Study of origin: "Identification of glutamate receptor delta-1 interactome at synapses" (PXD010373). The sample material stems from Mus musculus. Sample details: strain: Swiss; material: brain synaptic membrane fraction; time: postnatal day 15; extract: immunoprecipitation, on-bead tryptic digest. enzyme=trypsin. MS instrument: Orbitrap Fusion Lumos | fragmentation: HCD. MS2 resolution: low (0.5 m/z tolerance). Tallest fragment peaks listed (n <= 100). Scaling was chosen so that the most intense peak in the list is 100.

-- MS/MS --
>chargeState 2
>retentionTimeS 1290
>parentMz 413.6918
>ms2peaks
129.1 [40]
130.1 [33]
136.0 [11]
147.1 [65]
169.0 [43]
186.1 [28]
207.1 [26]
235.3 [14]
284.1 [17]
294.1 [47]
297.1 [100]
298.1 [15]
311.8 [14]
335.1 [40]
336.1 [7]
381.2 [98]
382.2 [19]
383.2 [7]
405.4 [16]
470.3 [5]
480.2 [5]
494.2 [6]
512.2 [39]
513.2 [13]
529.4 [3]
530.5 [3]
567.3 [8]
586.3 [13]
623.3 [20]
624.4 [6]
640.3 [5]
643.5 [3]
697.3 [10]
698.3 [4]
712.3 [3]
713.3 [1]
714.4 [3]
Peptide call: EGQMSFK, probability 0.99
Mods: none
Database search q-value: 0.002
Matched peaks: 297.1 [b3-H2O], 381.2 [y3], 147.1 [y1], 294.1 [y2], 169.0 [b2-H2O], 129.1 [y1-H2O], 512.2 [y4], 623.3 [y5-NH3], 382.2 [y3 M+1], 405.4 [p-NH3^2], 311.8 [y5-H2O^2], 513.2 [y4 M+1], 697.3 [y6], 494.2 [y4-H2O], 624.4 [y5-NH3 M+1], 640.3 [y5], 698.3 [y6 M+1]